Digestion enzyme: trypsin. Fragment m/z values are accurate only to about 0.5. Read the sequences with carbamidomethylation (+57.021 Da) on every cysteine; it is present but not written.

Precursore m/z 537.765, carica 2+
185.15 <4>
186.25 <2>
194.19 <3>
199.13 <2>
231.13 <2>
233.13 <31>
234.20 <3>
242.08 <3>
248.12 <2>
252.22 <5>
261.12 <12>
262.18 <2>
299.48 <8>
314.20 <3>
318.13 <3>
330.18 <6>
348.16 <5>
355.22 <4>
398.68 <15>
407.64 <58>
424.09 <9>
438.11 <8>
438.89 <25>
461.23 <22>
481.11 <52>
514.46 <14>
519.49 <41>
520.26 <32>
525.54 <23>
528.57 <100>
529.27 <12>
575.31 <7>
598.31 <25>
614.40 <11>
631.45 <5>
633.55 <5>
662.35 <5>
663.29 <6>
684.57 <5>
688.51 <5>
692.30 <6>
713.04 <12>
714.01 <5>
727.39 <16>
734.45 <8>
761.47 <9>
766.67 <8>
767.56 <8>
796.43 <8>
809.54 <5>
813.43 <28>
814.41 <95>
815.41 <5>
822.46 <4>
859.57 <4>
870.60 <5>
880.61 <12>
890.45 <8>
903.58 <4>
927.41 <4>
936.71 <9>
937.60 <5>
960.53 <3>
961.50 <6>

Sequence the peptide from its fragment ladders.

The precursor at m/z 537.765, charge 2+, has a neutral mass of 1073.515 Da.

y series, read from the C-terminus, starting from water plus a proton (19.018):
y 185.15: +166.13 = a gap of unknown composition
y 314.20: +129.05 = E
y 461.23: +147.03 = F
y 598.31: +137.08 = H
y 727.39: +129.08 = E
y 814.41: +87.02 = S
y 961.50: +147.09 = F
Spacing between the final y ion and MH+: 113.02 = L/I

b ions: N-terminus first, starting mass one proton (1.007):
b2 261.12: +260.11 = tentatively E + M, or F + L/I, or L/I + M(+15.99), or P + Y, order unknown
b3 348.16: +87.04 = S
b5 614.40: +266.24 = tentatively E + H, order unknown
b6 761.47: +147.07 = F
b7 890.45: +128.98 = E
Difference between MH+ less water and the last b ion: 166.06 = a gap of unknown composition

Reading, N- to C-terminus: LFSEHFE<gap 166.13> (unresolved stretches are given as masses). L is written for L/I.

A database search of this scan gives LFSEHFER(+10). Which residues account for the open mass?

166.13: R(+10), 166.109 by calculation
Its calculated mass is 1073.517 Da, and the precursor gives 1073.515.

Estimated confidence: secure
Ions assigned: y1 185.15; a2 233.13; b2 261.12; y2 314.20; b3-H2O 330.18; b3 348.16; y6-H2O++ 398.68; y6++ 407.64; y3 461.23; y7++ 481.11; p-H2O++ 528.57; y4 598.31; b5 614.40; y5 727.39; b6 761.47; y6-H2O 796.43; y6 814.41; y6 M+1 815.41; b7 890.45; y7 961.50